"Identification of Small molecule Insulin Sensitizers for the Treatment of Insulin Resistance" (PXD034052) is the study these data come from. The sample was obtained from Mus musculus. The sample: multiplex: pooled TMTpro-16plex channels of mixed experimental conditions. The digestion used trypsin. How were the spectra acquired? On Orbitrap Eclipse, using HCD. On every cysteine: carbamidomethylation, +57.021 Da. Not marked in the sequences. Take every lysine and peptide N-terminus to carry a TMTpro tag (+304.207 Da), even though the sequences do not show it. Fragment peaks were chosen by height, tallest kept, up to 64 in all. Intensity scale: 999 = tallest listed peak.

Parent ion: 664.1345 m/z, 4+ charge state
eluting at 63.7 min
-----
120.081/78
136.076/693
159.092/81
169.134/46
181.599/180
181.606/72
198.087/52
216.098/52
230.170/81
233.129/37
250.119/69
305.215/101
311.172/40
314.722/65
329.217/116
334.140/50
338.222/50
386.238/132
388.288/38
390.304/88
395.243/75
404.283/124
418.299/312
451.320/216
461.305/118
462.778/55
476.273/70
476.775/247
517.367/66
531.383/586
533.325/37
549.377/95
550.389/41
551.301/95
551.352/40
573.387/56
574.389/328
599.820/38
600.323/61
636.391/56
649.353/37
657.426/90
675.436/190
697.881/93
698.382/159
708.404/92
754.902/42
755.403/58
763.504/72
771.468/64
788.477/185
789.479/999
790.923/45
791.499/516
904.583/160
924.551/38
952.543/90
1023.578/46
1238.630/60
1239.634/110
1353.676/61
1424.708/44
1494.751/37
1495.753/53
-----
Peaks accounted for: Imm-Y = 136.076, tag ion = 305.215, NPV internal = 311.172, a1 = 390.304, b1 = 418.299, y1 = 451.320, b2 = 531.383, y7^2 = 599.820, y8^2 = 649.353, y9^2 = 697.881, y3 = 708.404, y10^2 = 754.902, y10^2 M+1 = 755.403, a4 = 763.504, b4 = 791.499, b5 = 904.583
Suggested sequence: LLPYLVAANPVNYGRPCK
Certainty: secure
Also possible: n/a
Mods: only the fixed ones
Explained intensity: 38%
Backbone bonds with an ion: 10 of 17
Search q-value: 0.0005
Source protein: 18S rRNA aminocarboxypropyltransferase (Tsr3, Q5HZH2)
Location: 144-161
Protein's organism: Mus musculus
Observed mass: 2652.509 Da